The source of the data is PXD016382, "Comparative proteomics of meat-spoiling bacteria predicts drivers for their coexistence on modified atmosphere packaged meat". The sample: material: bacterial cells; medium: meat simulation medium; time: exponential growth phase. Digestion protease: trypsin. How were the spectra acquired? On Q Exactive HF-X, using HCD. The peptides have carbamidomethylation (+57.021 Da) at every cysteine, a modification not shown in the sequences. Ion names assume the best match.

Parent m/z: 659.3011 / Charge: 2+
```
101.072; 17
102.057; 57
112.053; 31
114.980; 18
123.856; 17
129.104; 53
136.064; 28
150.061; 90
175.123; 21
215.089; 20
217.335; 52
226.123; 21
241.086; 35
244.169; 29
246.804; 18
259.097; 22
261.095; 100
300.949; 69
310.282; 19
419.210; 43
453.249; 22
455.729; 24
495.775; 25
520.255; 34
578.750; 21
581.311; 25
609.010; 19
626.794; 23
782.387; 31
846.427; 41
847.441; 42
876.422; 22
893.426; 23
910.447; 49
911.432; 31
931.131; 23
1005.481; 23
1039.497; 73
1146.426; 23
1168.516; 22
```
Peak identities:
m/z 150.061: y(1) +M
m/z 453.249: b(4)
m/z 581.311: b(5) +Q
m/z 782.387: b(7) +SN
m/z 910.447: b(8) +Q
m/z 455.729: b(8)(2+)
m/z 1039.497: b(9) +E
m/z 520.255: b(9)(2+)
m/z 1168.516: b(10) +E
m/z 261.095: y(2)-H2O
m/z 893.426: b(8)-NH3
m/z 101.072: Q immonium
m/z 102.057: E immonium
Matches:
1) LTHTQSNQEEM (confident)
Mass error: +15.9 ppm; Matched intensity: 42%; Source protein: ATP synthase epsilon chain (atpC, A0A1D2LG01); Taxon: Brochothrix thermosphacta; Observed mass: 1316.588 Da; Cleavage: one end was not made by the enzyme